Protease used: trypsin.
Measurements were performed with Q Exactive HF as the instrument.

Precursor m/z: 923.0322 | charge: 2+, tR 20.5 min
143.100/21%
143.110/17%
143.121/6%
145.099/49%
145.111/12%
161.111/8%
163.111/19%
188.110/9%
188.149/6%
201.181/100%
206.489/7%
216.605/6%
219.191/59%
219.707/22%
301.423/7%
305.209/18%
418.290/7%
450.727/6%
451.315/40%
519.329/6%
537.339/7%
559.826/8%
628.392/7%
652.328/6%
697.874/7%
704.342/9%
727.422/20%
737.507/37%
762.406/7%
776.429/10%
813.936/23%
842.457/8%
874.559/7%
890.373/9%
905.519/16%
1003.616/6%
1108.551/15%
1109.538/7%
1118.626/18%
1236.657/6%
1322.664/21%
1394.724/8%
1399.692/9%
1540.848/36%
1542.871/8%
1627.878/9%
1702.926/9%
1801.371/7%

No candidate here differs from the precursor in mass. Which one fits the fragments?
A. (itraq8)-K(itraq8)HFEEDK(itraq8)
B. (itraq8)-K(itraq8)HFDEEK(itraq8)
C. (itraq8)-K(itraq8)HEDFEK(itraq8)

(itraq8)-K(itraq8)HEDFEK(itraq8), candidate C. Matching the b and y ions to the spectrum gives 5 for A, 5 for B and 10 for C.

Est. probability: 90%
Peak assignments: y1 = 451.315; b1 = 737.507; y3 = 727.422; intact tag = 305.209; b4 = 1118.626; y6 = 1108.551; b6 = 1394.724; y4 = 842.457; b4^2 = 559.826; b2 = 874.559; b6^2 = 697.874; b3 = 1003.616